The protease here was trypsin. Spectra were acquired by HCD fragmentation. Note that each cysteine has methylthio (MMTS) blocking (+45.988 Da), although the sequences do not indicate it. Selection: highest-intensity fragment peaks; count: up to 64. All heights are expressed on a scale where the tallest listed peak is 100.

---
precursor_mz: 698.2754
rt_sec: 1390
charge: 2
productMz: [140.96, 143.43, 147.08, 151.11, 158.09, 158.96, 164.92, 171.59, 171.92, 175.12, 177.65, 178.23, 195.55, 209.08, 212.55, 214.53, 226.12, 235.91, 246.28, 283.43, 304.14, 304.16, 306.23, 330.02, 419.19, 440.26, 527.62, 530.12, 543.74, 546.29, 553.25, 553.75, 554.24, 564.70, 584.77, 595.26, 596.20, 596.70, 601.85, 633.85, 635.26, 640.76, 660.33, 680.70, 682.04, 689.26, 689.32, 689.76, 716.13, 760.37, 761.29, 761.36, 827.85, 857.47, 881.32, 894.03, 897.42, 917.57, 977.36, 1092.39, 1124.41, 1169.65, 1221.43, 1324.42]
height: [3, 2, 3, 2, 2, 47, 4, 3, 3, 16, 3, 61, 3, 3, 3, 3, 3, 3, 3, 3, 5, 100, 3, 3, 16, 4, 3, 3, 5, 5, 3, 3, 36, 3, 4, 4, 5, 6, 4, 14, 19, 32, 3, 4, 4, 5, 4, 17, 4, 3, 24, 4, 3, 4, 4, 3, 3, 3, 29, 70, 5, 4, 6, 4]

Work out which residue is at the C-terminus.
Arginine, i.e. R.

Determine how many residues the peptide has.
11 amino acid residues.

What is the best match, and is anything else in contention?
DRENMDTDDER
Certainty: confident

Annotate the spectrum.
{"175.12": "y1", "304.16": "y2", "419.19": "y3", "635.26": "y5", "881.32": "y7", "1124.41": "y9", "640.76": "y10^2", "761.29": "b6", "977.36": "b8", "1092.39": "b9", "1221.43": "b10", "158.09": "y1-NH3", "689.26": "precursor-H2O^2", "689.76": "precursor-NH3^2"}

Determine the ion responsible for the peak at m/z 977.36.
m/z 977.36 is identified as b8, representing the first 8 residues (DRENMDTD), charge 1+.

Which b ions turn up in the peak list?
b6, b8, b9 and b10.

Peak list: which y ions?
y1, y2, y3, y5, y7, y9 and y10.

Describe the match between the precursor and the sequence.
That is an error of -0.4 ppm, since the calculated m/z is 698.2757.